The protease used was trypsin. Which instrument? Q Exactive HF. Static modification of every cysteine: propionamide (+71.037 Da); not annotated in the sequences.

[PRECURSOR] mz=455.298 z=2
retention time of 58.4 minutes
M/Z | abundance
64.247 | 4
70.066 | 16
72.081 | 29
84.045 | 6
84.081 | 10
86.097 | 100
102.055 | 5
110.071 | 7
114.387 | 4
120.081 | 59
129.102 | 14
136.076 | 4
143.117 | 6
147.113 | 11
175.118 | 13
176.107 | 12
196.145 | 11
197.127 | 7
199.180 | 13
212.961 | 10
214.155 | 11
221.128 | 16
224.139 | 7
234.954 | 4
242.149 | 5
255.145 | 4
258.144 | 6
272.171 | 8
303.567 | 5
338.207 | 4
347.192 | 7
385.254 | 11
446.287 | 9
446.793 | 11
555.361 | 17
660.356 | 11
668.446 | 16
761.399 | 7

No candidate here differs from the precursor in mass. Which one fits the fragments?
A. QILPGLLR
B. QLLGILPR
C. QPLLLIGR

Option B: QLLGILPR.

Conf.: 0.99
Fragment assignments:
m/z 175.118: y1
m/z 272.171: y2
m/z 385.254: y3
m/z 555.361: y5
m/z 668.446: y6
m/z 242.149: b2
m/z 255.145: y2-NH3
m/z 224.139: b2-H2O
m/z 338.207: b3-NH3
m/z 214.155: a2
m/z 446.287: precursor-H2O^2+
m/z 70.066: immonium P
m/z 84.045: immonium Q-NH3
m/z 86.097: immonium L/I